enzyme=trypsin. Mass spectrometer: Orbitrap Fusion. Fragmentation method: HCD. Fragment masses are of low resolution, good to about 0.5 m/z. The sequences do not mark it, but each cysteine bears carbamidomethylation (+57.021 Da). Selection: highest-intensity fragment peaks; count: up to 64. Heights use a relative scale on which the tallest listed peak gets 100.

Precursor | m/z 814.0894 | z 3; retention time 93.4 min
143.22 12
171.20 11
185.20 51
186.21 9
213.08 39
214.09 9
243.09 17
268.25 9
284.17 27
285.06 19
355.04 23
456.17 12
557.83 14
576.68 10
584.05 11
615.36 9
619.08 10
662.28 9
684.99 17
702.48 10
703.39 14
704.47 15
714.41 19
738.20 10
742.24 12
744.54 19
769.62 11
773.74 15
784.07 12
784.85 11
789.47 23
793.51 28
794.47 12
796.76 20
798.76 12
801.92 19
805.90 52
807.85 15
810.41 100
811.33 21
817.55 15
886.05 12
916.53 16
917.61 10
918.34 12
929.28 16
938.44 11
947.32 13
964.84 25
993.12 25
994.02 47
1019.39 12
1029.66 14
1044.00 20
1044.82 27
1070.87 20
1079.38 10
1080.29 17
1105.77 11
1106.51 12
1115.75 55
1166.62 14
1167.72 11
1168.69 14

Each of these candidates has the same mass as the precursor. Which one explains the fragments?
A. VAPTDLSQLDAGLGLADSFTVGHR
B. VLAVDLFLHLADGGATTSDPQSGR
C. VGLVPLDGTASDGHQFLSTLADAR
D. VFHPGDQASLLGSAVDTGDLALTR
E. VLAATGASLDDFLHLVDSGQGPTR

E
Number of matched b and y ions: 6 for A, 5 for B, 2 for C, 1 for D and 18 for E.

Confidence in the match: 0.99
Marked peaks:
mz,ion
615.36,y(6)
702.48,y(7)
916.53,y(9)
1029.66,y(10)
1166.62,y(11)
929.28,y(17)^2+
964.84,y(18)^2+
993.12,y(19)^2+
1044.00,y(20)^2+
1079.38,y(21)^2+
213.08,b(2)
284.17,b(3)
456.17,b(5)
185.20,a(2)
355.04,b(4) or y(3)-H2O
917.61,y(9) M+1
1167.72,y(11) M+1